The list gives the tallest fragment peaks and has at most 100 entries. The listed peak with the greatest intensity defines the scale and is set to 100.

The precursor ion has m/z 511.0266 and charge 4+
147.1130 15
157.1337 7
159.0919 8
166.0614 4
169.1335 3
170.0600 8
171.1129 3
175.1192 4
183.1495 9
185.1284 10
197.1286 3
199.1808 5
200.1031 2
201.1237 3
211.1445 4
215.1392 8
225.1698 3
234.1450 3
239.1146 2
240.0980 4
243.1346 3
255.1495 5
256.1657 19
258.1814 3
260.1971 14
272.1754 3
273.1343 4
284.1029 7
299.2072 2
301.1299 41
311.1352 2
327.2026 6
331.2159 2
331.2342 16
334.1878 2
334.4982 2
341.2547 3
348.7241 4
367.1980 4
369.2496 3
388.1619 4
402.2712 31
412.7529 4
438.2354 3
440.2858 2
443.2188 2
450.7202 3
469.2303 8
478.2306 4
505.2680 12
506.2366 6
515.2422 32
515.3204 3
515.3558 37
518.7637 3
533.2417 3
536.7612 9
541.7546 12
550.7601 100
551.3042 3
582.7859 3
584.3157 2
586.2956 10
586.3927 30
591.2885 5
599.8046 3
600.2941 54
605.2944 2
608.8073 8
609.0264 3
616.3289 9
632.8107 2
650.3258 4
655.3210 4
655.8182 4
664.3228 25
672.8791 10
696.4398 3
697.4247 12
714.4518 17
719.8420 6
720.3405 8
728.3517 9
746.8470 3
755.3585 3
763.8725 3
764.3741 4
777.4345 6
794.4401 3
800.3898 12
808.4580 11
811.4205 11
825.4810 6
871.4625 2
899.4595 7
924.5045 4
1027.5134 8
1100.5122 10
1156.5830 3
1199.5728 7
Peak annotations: [(147.1130, "y1"), (260.1971, "y2"), (331.2342, "y3"), (402.2712, "y4"), (515.3558, "y5"), (258.1814, "y5^2+"), (586.3927, "y6"), (714.4518, "y7"), (301.1299, "b2"), (388.1619, "b3"), (450.7202, "b7^2+"), (515.2422, "b8^2+"), (1100.5122, "b9"), (550.7601, "b9^2+"), (1199.5728, "b10"), (600.2941, "b10^2+"), (664.3228, "b11^2+"), (443.2188, "b11^3+"), (728.3517, "b12^2+"), (763.8725, "b13^2+"), (697.4247, "y7-NH3"), (825.4810, "y8-NH3"), (506.2366, "b8-H2O^2+"), (541.7546, "b9-H2O^2+"), (591.2885, "b10-H2O^2+"), (655.3210, "b11-H2O^2+"), (719.8420, "b12-NH3^2+"), (273.1343, "a2"), (157.1337, "int AL-CO"), (171.1129, "int AV"), (185.1284, "int AL"), (200.1031, "int QA"), (256.1657, "int ALA"), (327.2026, "int ALAA"), (369.2496, "int LAAL"), (655.8182, "b11-H2O^2+ iso1"), (720.3405, "b12-NH3^2+ iso1"), (764.3741, "b13^2+ iso1")]
Leading candidate: YHSEVRQEAVQQALAALK
Probability correct: 0.99
Modified residues: none | Explained intensity: 66% | Bonds covered: 13 of 17 | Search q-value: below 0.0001 | Protein match: Disco-interacting protein 2 (DIP2, Q9W0S9) | Neutral mass: 2040.077 Da

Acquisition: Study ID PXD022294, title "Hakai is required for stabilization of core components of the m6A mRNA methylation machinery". Sample from Drosophila melanogaster. The sample: strain: S2R+; material: cells; genotype: control knockdown (lacZ dsRNA). Peptides were produced with trypsin as the protease. Which instrument and fragmentation? Q Exactive Plus and HCD.